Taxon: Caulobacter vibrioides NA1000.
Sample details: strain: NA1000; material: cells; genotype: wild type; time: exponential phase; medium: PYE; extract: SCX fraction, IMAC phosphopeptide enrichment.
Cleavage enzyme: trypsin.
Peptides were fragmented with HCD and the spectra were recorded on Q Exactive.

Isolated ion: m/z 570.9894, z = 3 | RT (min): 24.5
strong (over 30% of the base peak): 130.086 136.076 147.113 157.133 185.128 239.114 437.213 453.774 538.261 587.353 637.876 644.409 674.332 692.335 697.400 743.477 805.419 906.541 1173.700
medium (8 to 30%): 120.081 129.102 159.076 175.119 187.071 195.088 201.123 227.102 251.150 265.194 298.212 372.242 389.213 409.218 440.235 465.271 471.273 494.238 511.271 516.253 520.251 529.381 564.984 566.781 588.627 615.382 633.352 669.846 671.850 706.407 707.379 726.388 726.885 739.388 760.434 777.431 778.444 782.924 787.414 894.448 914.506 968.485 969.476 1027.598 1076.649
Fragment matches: 147.113 is y1, 529.381 is y4, 265.194 is y4^2, 644.409 is y5, 743.477 is y6, 372.242 is y6^2, 906.541 is y7, 453.774 is y7^2, 1076.649 is y9, 1173.700 is y10, 587.353 is y10^2, 637.876 is y11^2, 706.407 is y12^2, 471.273 is y12^3, 187.071 is b2, 437.213 is b4, 538.261 is b5, 692.335 is b7, 805.419 is b8, 968.485 is b9, 669.846 is b12^2, 726.388 is b13^2, 782.924 is b14^2, 129.102 is y1-H2O, 130.086 is y1-NH3, 697.400 is y12-H2O^2, 520.251 is b5-H2O, 674.332 is b7-H2O, 787.414 is b8-H2O, 159.076 is a2, 409.218 is a4, 564.984 is p-H2O^3, 157.133 is int(AI-CO), 185.128 is int(AI), 239.114 is int(HT), 251.150 is int(IH), 136.076 is Y immonium, 726.885 is b13^2+i
Sequence: DAIHTPGIYVDRLIK, 99%
Chemical formula: C78H127N21O22; Theoretical neutral mass: 1709.9465 Da; Error: -0.0 ppm; Matched intensity: 78%; Backbone bonds with an ion: 13 of 14; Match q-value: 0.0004; Protein match: Succinyl-CoA:3-ketoacid-coenzyme A transferase subunit A (CCNA_00206, A0A0H3C5D7); Position in protein: 203-217; Taxon: Caulobacter vibrioides; Observed mass: 1709.946 Da